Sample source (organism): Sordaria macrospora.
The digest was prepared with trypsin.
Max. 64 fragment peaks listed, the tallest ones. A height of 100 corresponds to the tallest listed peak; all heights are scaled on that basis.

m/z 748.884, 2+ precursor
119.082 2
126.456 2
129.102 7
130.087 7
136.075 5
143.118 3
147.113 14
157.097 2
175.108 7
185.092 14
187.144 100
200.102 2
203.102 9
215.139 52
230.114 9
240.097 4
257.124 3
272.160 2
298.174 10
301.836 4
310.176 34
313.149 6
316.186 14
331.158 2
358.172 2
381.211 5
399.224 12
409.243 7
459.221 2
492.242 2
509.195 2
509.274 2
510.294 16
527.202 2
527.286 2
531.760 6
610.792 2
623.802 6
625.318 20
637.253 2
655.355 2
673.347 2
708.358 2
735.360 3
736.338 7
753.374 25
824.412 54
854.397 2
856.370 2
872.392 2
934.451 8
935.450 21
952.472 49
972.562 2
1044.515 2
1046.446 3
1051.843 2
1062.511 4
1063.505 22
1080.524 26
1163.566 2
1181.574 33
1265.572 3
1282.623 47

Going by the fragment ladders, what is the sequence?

The precursor at m/z 748.884, charge 2+, has a neutral mass of 1495.753 Da.

With water plus a proton (19.018) as the starting point, the y ladder from the C-terminus reads:
y1 147.113: +128.095 = K
y2 310.176: +163.063 = Y
y3 409.243: +99.067 = V
y4 510.294: +101.051 = T
y5 625.318: +115.024 = D
y6 753.374: +128.056 = Q
y7 824.412: +71.038 = A
y8 952.472: +128.060 = Q
y9 1080.524: +128.052 = Q
y10 1181.574: +101.050 = T
y11 1282.623: +101.049 = T
Remainder from the last y ion to MH+: 214.14 = a gap that could be L/I + T

b ions in order from the N-terminus, measured from a proton (1.007):
b2 215.139: +214.132 = a gap that could be L/I + T
b3 316.186: +101.047 = T
b? 673.347: +357.161 = a gap, left open

Reading, N- to C-terminus: [gap 214.132]TTQQAQDTVYK (unresolved stretches are given as masses).

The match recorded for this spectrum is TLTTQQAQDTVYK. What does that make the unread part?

- TL: calculated 214.132, observed 214.132
Calculated mass 1495.752 Da; observed 1495.753 Da.

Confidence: 99%
Fragment ions: 129.102 is y1-H2O, 130.087 is y1-NH3, 136.075 is Imm-Y, 147.113 is y1, 175.108 is int. TT-CO, 185.092 is int. TT-H2O, 187.144 is a2, 200.102 is int. QA, 203.102 is int. TT, 215.139 is b2, 230.114 is int. TQ, 257.124 is int. QQ, 298.174 is b3-H2O, 310.176 is y2, 313.149 is int. TTQ-H2O, 316.186 is b3, 331.158 is int. TTQ, 358.172 is int. TQQ, 399.224 is b4-H2O, 409.243 is y3, 459.221 is int. TTQQ, 510.294 is y4, 527.286 is b5-H2O, 531.760 is y9-H2O++, 625.318 is y5, 673.347 is b6, 735.360 is y6-H2O, 753.374 is y6, 824.412 is y7, 934.451 is y8-H2O, 935.450 is y8-NH3, 952.472 is y8, 1062.511 is y9-H2O, 1063.505 is y9-NH3, 1080.524 is y9, 1163.566 is y10-H2O, 1181.574 is y10, 1282.623 is y11